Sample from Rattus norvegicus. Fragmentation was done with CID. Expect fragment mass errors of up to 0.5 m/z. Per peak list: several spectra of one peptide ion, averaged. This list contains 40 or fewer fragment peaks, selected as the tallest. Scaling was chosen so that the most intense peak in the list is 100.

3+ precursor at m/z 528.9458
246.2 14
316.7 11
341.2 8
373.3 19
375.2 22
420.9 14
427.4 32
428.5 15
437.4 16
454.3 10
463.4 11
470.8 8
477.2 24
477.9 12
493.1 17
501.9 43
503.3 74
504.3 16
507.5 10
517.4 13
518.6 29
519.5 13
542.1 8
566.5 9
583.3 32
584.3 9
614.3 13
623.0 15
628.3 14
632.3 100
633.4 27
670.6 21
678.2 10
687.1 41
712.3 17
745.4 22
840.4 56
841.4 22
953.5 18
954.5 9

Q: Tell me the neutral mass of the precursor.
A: Subtract 1.00728 from the m/z and multiply the result by 3: 1583.816 Da.

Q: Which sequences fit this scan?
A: IVQLEEQIEQEAR 99%

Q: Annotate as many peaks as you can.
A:
mz,ion
246.2,y2
375.2,y3
503.3,y4
632.3,y5
316.7,y5++
745.4,y6
373.3,y6++
437.4,y7++
501.9,y8++
566.5,y9++
623.0,y10++
687.1,y11++
341.2,b3
454.3,b4
583.3,b5
712.3,b6
840.4,b7
420.9,b7++
953.5,b8
477.2,b8++
542.1,b9++
670.6,b11++
504.3,y4 isotope
584.3,b5 isotope
633.4,y5 isotope
841.4,b7 isotope
954.5,b8 isotope